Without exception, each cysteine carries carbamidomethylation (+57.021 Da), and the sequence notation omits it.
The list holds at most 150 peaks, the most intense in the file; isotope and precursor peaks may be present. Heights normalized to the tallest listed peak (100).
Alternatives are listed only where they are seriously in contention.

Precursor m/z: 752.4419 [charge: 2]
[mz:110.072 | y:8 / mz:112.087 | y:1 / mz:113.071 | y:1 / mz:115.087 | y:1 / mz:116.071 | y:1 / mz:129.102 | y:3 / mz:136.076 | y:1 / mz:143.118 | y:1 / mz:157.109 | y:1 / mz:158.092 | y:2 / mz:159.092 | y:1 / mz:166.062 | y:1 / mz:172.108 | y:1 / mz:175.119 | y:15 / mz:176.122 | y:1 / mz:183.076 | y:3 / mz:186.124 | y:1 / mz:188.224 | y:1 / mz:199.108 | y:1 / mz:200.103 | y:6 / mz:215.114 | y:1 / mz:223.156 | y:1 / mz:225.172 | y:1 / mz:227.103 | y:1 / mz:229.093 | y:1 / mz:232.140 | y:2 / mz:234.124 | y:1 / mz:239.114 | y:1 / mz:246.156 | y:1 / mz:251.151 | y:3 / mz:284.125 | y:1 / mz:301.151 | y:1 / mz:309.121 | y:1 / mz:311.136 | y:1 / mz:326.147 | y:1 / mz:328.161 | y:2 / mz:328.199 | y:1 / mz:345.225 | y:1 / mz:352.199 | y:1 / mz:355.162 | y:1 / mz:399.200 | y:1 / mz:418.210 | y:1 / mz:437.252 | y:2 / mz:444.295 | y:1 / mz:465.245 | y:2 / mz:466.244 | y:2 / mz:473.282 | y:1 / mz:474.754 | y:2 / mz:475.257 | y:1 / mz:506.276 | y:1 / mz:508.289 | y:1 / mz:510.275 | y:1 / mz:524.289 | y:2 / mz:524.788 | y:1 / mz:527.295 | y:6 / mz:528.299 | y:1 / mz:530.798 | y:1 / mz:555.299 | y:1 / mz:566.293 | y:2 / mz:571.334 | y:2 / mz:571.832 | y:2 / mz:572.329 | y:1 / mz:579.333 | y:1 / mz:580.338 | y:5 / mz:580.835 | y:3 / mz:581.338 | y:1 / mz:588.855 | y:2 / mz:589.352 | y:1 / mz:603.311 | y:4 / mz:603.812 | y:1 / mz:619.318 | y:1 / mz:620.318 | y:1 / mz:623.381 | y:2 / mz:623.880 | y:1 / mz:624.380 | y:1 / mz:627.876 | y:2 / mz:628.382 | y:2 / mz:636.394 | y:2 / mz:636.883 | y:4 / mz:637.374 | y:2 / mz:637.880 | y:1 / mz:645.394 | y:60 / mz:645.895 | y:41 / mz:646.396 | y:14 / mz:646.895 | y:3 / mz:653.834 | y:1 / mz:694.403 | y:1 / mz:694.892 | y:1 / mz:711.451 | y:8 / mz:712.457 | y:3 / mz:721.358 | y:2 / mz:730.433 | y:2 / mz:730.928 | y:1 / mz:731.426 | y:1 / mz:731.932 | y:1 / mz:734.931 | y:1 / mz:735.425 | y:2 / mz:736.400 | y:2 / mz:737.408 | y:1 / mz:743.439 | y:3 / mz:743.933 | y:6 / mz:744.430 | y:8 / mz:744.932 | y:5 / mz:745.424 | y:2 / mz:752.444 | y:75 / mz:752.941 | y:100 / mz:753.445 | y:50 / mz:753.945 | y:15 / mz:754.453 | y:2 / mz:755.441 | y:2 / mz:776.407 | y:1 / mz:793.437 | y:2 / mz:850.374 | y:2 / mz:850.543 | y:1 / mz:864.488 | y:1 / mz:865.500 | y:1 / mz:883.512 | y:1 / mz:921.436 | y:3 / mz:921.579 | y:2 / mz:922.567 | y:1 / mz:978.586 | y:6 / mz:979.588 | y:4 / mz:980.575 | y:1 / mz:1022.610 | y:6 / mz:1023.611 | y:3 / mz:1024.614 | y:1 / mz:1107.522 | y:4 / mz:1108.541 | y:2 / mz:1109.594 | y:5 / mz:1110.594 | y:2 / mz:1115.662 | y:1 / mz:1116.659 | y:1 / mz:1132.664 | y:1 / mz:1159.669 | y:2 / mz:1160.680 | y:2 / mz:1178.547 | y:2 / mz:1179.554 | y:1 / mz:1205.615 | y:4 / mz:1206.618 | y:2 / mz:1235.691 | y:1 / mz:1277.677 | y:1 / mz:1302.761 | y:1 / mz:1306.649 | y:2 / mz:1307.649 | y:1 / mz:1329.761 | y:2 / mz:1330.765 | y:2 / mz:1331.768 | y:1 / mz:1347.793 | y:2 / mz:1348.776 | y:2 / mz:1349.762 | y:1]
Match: VDIHTARPGIVIGR (prob. 99%)
Calculated monoisotopic mass: 1502.8681 Da
Matched intensity: 77%
Source protein: Small ribosomal subunit protein uS3 (rpsC, A0ABY6ID65)
Observed mass: 1502.869 Da
Peak assignments:
precursor^2+ isotope: 752.941
precursor^2+: 752.444
y12^2+: 645.394
precursor^2+ 2nd isotope: 753.445
y12^2+ isotope: 645.895
precursor^2+ 3rd isotope: 753.945
y1: 175.119
y12^2+ 2nd isotope: 646.396
y7: 711.451
imm. H: 110.072
precursor-17^2+ isotope: 744.430
precursor-17^2+: 743.933
y10-17: 1022.610
precursor-17^2+ 2nd isotope: 744.932
b11^2+: 580.338
b12^2+: 636.883
IH internal: 251.151
y7 isotope: 712.457
b11^2+ isotope: 580.835
y10-17 isotope: 1023.611
y12^2+ 3rd isotope: 646.895
precursor-18^2+: 743.439
b4: 465.245
b13 isotope: 1330.765
b11-18^2+: 571.334
b7: 793.437
b11: 1159.669
a4: 437.252
b13: 1329.761
y1-17: 158.092
y12-18^2+: 636.394
b11-18^2+ isotope: 571.832
b12-18^2+: 627.876
y11^2+: 588.855
b5: 566.293
y2: 232.140
b12-18^2+ isotope: 628.382
b11 isotope: 1160.680
b4 isotope: 466.244
y1-18: 157.109
HT internal: 239.114
y3: 345.225
imm. R-17: 112.087
y13-17^2+: 694.403
IH-28 internal: 223.156
y11^2+ isotope: 589.352
y2-17: 215.114
b11^2+ 2nd isotope: 581.338
y3-17: 328.199
b13 2nd isotope: 1331.768
IHT internal: 352.199
y10-17 2nd isotope: 1024.614
b10^2+: 530.798
y1 isotope: 176.122
y4: 444.295
b7-17: 776.407
b11-18^2+ 2nd isotope: 572.329
b6-18: 619.318
Likely interfering peptide: AQQAWAETNPYAR (2+, m/z 753.36): b2 200.103, y2 246.156, b3 328.161, b4 399.200, y4 506.276, y5 620.318, y6 721.358, y9 1107.522

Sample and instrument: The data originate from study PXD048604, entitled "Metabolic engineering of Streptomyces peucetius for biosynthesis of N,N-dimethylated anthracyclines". Source species: Streptomyces peucetius subsp. caesius. Digestion was done with trypsin. Instrument used: Q Exactive HF. Fragmentation used: HCD.